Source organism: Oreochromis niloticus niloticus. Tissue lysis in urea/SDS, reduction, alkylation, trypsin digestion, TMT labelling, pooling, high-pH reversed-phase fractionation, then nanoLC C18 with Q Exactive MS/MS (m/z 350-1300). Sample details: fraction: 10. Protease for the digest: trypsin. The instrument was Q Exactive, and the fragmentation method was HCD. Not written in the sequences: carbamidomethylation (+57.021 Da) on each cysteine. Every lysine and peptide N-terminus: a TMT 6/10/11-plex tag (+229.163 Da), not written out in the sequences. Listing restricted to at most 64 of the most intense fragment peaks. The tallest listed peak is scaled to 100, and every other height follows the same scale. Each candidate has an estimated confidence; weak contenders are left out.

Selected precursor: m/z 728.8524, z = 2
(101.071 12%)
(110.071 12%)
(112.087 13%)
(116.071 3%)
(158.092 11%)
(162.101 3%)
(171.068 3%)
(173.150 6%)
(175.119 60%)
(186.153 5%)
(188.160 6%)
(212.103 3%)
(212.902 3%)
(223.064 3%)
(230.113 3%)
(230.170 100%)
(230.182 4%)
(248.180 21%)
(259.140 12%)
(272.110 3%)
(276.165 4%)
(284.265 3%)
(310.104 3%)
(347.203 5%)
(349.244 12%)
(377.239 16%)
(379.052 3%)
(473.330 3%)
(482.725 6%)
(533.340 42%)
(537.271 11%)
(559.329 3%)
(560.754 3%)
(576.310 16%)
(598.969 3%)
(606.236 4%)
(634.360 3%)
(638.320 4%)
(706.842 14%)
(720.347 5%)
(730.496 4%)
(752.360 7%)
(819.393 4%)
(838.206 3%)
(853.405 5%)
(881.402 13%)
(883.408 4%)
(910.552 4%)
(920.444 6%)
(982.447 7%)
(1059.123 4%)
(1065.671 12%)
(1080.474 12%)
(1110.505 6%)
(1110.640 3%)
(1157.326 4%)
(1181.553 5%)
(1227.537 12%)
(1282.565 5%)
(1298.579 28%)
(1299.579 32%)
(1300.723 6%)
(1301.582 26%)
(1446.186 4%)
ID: FCTNETQATR [very high]
Formula: C57[13C]4H98N17[15N]O21S
Precursor mass error: -5.3 ppm
From protein: Phospholysine phosphohistidine inorganic pyrophosphate phosphatase (LHPP, A0A669B0M4)
Taxon: Oreochromis niloticus
What each peak is: 101.071 (Imm-Q), 112.087 (Imm-R-NH3), 158.092 (y1-NH3), 175.119 (y1), 230.170 (cleaved tag), 259.140 (y2-NH3), 276.165 (y2), 347.203 (y3), 349.244 (a1), 377.239 (b1), 537.271 (b2), 576.310 (y5), 638.320 (b3), 720.347 (parent-NH3++), 752.360 (b4), 819.393 (y7), 853.405 (a5), 881.402 (b5), 920.444 (y8), 982.447 (b6), 1080.474 (y9), 1110.505 (b7), 1181.553 (b8)